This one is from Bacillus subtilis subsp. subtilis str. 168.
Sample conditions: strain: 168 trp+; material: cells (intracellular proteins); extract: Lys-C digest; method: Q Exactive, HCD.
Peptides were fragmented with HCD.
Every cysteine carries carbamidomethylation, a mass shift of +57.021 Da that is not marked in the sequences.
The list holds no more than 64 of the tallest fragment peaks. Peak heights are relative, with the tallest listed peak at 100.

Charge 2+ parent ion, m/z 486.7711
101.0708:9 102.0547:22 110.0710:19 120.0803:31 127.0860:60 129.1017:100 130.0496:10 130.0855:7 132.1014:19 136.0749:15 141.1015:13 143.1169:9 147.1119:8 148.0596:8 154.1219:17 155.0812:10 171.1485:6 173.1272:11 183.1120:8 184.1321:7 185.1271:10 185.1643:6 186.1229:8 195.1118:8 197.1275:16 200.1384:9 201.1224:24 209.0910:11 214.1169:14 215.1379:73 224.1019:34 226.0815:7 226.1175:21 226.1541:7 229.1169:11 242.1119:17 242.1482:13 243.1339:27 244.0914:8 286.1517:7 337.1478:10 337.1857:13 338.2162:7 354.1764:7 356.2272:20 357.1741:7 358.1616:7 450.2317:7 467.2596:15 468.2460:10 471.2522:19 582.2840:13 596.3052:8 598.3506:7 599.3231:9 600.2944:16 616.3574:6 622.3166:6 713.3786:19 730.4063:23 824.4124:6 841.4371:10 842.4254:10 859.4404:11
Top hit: LENKLDQL
Confidence: 99%
Runners-up: none
Mods: none; Calculated mass: 971.5288 Da; Mass error: -1.1 ppm; Intensity explained: 34%; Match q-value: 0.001; From protein: 1-acyl-sn-glycerol-3-phosphate acyltransferase (plsC, O07584); Species: Bacillus subtilis; Measured neutral mass: 971.528 Da; Residues the ladder does not order: K4-L5
Fragment matches:
* 132.1014 = y1
* 616.3574 = y5
* 730.4063 = y6
* 859.4404 = y7
* 243.1339 = b2
* 357.1741 = b3
* 598.3506 = b5
* 713.3786 = b6
* 841.4371 = b7
* 242.1482 = y2-H2O
* 358.1616 = y3-NH3
* 842.4254 = y7-NH3
* 467.2596 = b4-H2O
* 468.2460 = b4-NH3
* 824.4124 = b7-NH3
* 215.1379 = a2
* 356.2272 = internal-NKL
* 471.2522 = internal-NKLD
* 101.0708 = imm. Q
* 102.0547 = imm. E